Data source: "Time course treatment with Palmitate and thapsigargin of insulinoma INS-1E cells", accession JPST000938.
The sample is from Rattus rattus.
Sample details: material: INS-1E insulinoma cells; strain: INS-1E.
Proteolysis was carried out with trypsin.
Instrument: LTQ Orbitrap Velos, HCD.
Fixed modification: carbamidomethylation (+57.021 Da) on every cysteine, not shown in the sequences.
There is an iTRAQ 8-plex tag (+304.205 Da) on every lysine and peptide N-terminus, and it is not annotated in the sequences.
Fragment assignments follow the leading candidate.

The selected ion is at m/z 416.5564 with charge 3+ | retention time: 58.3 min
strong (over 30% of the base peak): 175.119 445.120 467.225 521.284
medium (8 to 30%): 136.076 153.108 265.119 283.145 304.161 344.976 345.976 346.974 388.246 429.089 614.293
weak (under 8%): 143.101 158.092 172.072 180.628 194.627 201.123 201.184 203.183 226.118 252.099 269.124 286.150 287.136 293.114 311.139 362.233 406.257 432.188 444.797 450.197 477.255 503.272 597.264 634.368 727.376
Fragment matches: [(175.119, "y1 +R"), (304.161, "y2 +E"), (467.225, "y3 +Y"), (614.293, "y4 +F"), (727.376, "y5 +L"), (406.257, "b1 +T"), (521.284, "b2 +D"), (634.368, "b3 +L"), (158.092, "y1-NH3"), (286.150, "y2-H2O"), (287.136, "y2-NH3"), (450.197, "y3-NH3"), (597.264, "y4-NH3"), (503.272, "b2-H2O"), (265.119, "internal YE-CO"), (283.145, "internal FY-CO"), (293.114, "internal YE"), (311.139, "internal FY"), (136.076, "immonium Y")]
Potential peptides:
1. TDLFYER | 99%
Elemental formula: C50[13C]7H86N13[15N]O17 | Theoretical neutral mass: 1246.6501 Da | Precursor error: -2.1 ppm | Intensity explained: 49% | Backbone bonds with an ion: 6 of 6 | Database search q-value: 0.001 | Observed mass: 1246.647 Da | Order not shown by the fragments: none